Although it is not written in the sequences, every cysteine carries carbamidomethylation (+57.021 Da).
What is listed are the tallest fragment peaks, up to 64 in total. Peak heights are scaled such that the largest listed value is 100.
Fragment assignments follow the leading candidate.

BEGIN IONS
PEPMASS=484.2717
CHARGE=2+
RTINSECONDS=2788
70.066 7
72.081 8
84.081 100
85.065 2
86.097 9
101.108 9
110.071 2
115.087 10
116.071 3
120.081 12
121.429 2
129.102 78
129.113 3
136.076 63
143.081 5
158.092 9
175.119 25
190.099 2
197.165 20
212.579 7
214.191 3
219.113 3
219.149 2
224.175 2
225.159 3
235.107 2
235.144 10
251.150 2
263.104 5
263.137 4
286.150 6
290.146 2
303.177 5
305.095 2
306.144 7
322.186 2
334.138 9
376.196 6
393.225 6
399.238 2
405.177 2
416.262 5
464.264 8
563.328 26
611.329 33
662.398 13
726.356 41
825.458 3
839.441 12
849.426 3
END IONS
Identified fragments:
- y1 +R, 175.119
- y2 +F, 322.186
- y3 +A, 393.225
- y4 +A, 464.264
- y5 +F, 611.329
- y6 +D, 726.356
- y7 +I, 839.441
- y1-NH3, 158.092
- y3-NH3, 376.196
- b2-H2O, 224.175
- b2-NH3, 225.159
- a1, 101.108
- a2, 214.191
- internal-DFA, 334.138
- internal-DFAA, 405.177
- K-NH3 immonium, 84.081
- L/I immonium, 86.097
- F immonium, 120.081
- R immonium, 129.113
Likeliest peptide: KIDFAAFR - 99%
Modified residues: none
Calculated mass: 966.5287 Da
Bonds covered: 7 of 7
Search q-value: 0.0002

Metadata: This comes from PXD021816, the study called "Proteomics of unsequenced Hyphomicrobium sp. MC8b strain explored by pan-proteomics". Sample source (organism): Hyphomicrobium sp. MC8b. Sample conditions: strain: MC8b; material: cells; medium: mineral minimal medium; time: exponential phase; genome: PRJEB40967. Proteins were subjected to digestion with trypsin. These spectra were measured on Q Exactive HF.